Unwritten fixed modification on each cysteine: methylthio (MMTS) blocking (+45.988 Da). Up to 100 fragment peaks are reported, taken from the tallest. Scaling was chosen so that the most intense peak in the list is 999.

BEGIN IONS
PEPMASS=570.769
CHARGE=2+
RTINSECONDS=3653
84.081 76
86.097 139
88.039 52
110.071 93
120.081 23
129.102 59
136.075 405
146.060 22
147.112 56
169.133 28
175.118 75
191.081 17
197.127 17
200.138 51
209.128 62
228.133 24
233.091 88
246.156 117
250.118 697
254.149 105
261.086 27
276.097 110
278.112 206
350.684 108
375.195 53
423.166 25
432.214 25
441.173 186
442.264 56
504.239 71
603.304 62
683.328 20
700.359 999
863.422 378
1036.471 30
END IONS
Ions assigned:
y6: 700.359
a2: 250.118
immonium Y: 136.075
y7: 863.422
b2: 278.112
b3: 441.173
y2: 246.156
y6^2+: 350.684
y1: 175.118
y4: 504.239
y5: 603.304
y3: 375.195
internal-PV-CO: 169.133
b2-NH3: 261.086
b3-H2O: 423.166
y7^2+: 432.214
y6-NH3: 683.328
internal-PV: 197.127
Putative peptide: NYYPVEEAR, probability 99%
PTMs: none; Molecular formula: C51H73N13O17; Calculated monoisotopic mass: 1139.5247 Da; From protein: Ribonucleoside-diphosphate reductase large chain 1 (RNR1, P21524); Species: Saccharomyces cerevisiae; Measured neutral mass: 1139.523 Da; Order taken from the database: N1-Y2

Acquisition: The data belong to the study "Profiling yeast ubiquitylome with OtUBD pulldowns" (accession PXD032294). Source organism: Saccharomyces cerevisiae. Sample conditions: material: whole cell lysate, affinity pulldown eluate; medium: YPD; time: mid-exponential phase. Enzyme used for proteolysis: trypsin. Instrument = Q Exactive.